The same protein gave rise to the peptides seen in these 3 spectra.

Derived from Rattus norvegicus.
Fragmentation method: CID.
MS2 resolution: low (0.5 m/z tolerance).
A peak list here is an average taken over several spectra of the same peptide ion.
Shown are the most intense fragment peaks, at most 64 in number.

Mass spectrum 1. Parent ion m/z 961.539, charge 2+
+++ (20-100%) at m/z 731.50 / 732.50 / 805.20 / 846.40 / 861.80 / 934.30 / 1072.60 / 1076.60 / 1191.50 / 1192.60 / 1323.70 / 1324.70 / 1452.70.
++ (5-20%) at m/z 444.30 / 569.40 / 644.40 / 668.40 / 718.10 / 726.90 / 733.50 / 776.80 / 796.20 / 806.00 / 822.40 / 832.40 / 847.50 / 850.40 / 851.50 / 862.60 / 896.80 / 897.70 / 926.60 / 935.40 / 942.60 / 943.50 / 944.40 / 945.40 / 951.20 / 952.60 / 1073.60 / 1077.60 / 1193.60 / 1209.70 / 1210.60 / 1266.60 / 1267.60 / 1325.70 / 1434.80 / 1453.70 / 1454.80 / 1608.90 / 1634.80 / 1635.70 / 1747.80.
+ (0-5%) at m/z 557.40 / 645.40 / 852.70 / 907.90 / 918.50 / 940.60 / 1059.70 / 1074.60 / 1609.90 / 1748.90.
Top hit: SLIGVEGGHLIDSSLGVLR, 0.99
Peaks accounted for: 444.30 [y4], 557.40 [y5], 644.40 [y6], 726.90 [y14²⁺], 731.50 [y7], 732.50 [y7 isotope], 805.20 [y16²⁺], 822.40 [a9], 832.40 [b9-H2O], 846.40 [y8], 847.50 [y8 isotope], 850.40 [b9], 851.50 [b9 isotope], 861.80 [y17²⁺], 952.60 [prec-H2O²⁺], 1072.60 [y10], 1073.60 [y10 isotope], 1076.60 [b11], 1077.60 [b11 isotope], 1191.50 [b12], 1209.70 [y11], 1210.60 [y11 isotope], 1266.60 [y12], 1267.60 [y12 isotope], 1323.70 [y13], 1324.70 [y13 isotope], 1434.80 [y14-H2O], 1452.70 [y14], 1453.70 [y14 isotope], 1608.90 [y16], 1609.90 [y16 isotope], 1634.80 [b17], 1635.70 [b17 isotope], 1747.80 [b18], 1748.90 [b18 isotope]

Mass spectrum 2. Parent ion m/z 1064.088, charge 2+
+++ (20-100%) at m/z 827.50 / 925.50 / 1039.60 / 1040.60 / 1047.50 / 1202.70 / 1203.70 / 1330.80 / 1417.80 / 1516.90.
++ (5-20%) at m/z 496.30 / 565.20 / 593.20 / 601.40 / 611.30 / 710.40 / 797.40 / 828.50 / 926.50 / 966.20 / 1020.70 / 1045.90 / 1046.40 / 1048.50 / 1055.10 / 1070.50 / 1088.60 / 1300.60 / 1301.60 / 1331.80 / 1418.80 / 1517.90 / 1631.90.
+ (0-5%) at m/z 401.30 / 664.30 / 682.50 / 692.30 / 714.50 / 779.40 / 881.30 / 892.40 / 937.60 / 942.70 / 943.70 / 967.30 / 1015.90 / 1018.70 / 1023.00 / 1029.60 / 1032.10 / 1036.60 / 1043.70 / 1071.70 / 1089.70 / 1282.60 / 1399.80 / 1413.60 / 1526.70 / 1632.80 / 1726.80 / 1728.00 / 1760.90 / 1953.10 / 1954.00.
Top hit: PVGLEDVSKYPDLIAELLR, 0.99
Peaks accounted for: 401.30 [y3], 496.30 [b5], 593.20 [b6-H2O], 601.40 [y5], 611.30 [b6], 682.50 [a7], 692.30 [b7-H2O], 710.40 [b7], 714.50 [y6], 779.40 [b8-H2O], 797.40 [b8], 827.50 [y7], 828.50 [y7 isotope], 925.50 [b9], 926.50 [b9 isotope], 937.60 [y16²⁺], 942.70 [y8], 943.70 [y8 isotope], 966.20 [y17²⁺], 1039.60 [y9], 1040.60 [y9 isotope], 1055.10 [prec-H2O²⁺], 1070.50 [b10-H2O], 1071.70 [b10-H2O isotope], 1088.60 [b10], 1089.70 [b10 isotope], 1202.70 [y10], 1203.70 [y10 isotope], 1282.60 [b12-H2O], 1300.60 [b12], 1301.60 [b12 isotope], 1330.80 [y11], 1331.80 [y11 isotope], 1399.80 [y12-H2O], 1413.60 [b13], 1417.80 [y12], 1418.80 [y12 isotope], 1516.90 [y13], 1517.90 [y13 isotope], 1526.70 [b14], 1631.90 [y14], 1632.80 [y14 isotope], 1726.80 [b16], 1728.00 [b16 isotope], 1760.90 [y15], 1953.10 [b18], 1954.00 [b18 isotope]

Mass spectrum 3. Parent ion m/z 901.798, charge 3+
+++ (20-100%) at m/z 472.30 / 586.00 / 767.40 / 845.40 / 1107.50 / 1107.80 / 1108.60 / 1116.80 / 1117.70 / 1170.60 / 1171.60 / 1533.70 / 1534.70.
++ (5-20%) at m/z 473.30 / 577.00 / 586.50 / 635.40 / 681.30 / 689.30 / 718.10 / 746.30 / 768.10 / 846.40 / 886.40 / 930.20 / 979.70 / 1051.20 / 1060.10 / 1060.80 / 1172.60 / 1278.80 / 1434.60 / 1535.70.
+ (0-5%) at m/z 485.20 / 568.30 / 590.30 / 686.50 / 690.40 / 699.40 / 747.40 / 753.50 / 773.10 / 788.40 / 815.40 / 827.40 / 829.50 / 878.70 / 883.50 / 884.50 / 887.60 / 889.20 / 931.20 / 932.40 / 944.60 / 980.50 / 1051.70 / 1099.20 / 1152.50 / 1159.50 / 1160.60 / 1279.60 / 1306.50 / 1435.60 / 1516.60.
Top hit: VFSAVELVSNIM[Oxidation]QVPEEETIPVEK, 0.99
Peaks accounted for: 472.30 [y4], 473.30 [y4 isotope], 568.30 [y5-NH3], 586.00 [y10²⁺], 635.40 [y11²⁺], 699.40 [y12²⁺], 746.30 [b7], 747.40 [b7 isotope], 767.40 [b14²⁺], 815.40 [y7], 827.40 [b8-H2O], 829.50 [y14²⁺], 845.40 [b8], 846.40 [b8 isotope], 886.40 [y15²⁺], 930.20 [y16²⁺], 1060.10 [b19²⁺], 1107.80 [b20-H2O²⁺], 1116.80 [b20²⁺], 1152.50 [y10-H2O], 1159.50 [b11], 1160.60 [b11 isotope], 1170.60 [y10], 1171.60 [y10 isotope], 1306.50 [b12], 1434.60 [b13], 1435.60 [b13 isotope], 1533.70 [b14], 1534.70 [b14 isotope]

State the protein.
Dipeptidase 1 (Dpep1, P31430).

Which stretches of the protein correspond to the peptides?
SLIGVEGGHLIDSSLGVLR (136-154), PVGLEDVSKYPDLIAELLR (312-330), VFSAVELVSNIMQVPEEETIPVEK (349-372).

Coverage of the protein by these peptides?
Out of 410 residues, 62; that is 15%.